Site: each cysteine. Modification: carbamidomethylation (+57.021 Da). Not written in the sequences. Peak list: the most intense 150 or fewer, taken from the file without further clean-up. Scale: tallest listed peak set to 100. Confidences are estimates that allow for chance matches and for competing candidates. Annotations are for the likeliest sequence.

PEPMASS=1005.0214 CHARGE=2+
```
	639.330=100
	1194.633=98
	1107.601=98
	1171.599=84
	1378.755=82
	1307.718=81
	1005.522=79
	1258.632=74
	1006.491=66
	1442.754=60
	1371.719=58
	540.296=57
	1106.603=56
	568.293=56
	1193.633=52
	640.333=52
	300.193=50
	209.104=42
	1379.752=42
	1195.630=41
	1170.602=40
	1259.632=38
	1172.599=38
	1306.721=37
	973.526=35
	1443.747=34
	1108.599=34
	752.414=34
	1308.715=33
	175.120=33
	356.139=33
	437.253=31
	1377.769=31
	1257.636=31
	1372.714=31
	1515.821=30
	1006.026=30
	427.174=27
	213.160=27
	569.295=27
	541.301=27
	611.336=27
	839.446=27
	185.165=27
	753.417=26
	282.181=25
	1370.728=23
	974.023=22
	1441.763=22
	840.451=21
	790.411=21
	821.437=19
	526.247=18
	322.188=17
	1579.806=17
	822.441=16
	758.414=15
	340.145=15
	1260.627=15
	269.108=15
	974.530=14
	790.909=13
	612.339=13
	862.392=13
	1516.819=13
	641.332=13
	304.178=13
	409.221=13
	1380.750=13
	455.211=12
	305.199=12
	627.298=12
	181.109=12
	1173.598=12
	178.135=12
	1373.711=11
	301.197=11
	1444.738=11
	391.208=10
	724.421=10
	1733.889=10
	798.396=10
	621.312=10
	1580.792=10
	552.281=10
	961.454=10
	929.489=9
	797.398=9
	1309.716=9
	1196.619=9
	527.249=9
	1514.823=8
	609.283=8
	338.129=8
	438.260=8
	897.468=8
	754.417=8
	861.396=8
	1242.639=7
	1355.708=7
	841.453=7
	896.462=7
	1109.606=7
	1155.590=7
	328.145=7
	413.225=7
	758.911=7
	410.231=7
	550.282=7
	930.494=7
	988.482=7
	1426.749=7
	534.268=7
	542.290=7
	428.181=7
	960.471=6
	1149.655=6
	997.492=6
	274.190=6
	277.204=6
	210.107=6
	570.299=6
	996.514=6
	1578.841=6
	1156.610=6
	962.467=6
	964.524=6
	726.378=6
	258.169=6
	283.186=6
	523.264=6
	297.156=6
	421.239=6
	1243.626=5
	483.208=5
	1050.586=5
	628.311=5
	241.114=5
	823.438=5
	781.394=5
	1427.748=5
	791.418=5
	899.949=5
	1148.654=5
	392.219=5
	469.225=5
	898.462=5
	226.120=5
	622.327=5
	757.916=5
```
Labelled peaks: 175.120: y_1; 274.190: y_2; 437.253: y_3; 861.396: y_6; 960.471: y_7; 1170.602: y_9; 1257.636: y_10; 1370.728: y_11; 1441.763: y_12; 213.160: b_2; 300.193: b_3; 568.293: b_5; 639.330: b_6; 752.414: b_7; 839.446: b_8; 1148.654: b_11; 534.268: y_4-NH3; 797.398: y_6-CH4SO; 896.462: y_7-CH4SO; 1106.603: y_9-CH4SO; 1193.633: y_10-CH4SO; 1306.721: y_11-CH4SO; 1514.823: y_13-CH4SO; 781.394: y_13-NH3(2+); 282.181: b_3-H2O; 413.225: b_4-H2O; 550.282: b_5-H2O; 821.437: b_8-H2O; 185.165: a_2; 540.296: a_5; 611.336: a_6; 724.421: a_7; 996.514: p-NH3(2+); 322.188: int. HAL; 338.129: int. SMH-H2O; 340.145: int. MHA; 356.139: int. SMH; 409.221: int. HALS; 455.211: int. VSMH; 523.264: int. IVYM[+15.9949]; 283.186: b_3-H2O+i; 301.197: b_3+i; 438.260: y_3+i; 541.301: a_5+i; 569.295: b_5+i; 570.299: b_5+2i; 612.339: a_6+i; 640.333: b_6+i; 641.332: b_6+2i; 753.417: b_7+i; 754.417: b_7+2i; 822.441: b_8-H2O+i; 823.438: b_8-H2O+2i; 840.451: b_8+i; 841.453: b_8+2i; 897.468: y_7-CH4SO+i; 1149.655: b_11+i
First choice: IVSMHALSPIVYM[+15.9949]NYVR
Probability: 99%
PTMs: oxidation on M13; Molecular formula: C91H145N23O24S2; Calculated monoisotopic mass: 2008.0274 Da; Backbone bonds with an ion: 11 of 16; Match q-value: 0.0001; From protein: Egg-specific protein (693022, Q17219); Protein positions: 348-364; Protein's organism: Bombyx mori; Neutral mass: 2008.028 Da

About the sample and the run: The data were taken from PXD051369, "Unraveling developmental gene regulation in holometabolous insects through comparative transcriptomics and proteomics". Sample origin: Bombyx mori. Sample details: material: whole animal; time: egg, freshly laid (white); stage: egg. The proteins were cleaved with trypsin. The fragmentation method was HCD, and the measurements were made on Orbitrap Exploris 480.